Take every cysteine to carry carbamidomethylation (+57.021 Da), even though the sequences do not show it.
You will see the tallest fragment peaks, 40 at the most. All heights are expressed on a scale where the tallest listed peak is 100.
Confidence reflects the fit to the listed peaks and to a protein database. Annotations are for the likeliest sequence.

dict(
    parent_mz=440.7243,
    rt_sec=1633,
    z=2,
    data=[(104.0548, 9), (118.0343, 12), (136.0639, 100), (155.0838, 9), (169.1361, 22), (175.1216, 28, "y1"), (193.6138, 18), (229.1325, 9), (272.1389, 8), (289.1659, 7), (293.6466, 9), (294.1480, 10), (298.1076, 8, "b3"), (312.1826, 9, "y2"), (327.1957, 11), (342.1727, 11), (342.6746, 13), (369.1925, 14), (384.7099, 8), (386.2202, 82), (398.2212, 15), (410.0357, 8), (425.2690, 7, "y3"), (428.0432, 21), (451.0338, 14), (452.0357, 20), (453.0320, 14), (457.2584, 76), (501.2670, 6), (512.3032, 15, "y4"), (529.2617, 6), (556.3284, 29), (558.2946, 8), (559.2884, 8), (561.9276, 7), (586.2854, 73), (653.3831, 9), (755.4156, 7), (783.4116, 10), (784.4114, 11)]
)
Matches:
1. (-18.01)-EDAASLHR (confidence 0.35)
2. anything else (confidence 0.65)
Measured neutral mass: 879.434 Da

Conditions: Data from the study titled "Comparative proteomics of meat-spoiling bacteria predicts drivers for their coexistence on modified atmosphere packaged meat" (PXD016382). Sample details: material: bacterial cells; medium: meat simulation medium; time: exponential growth phase. Digestion enzyme: trypsin. Instrument and fragmentation method: Q Exactive HF-X, HCD.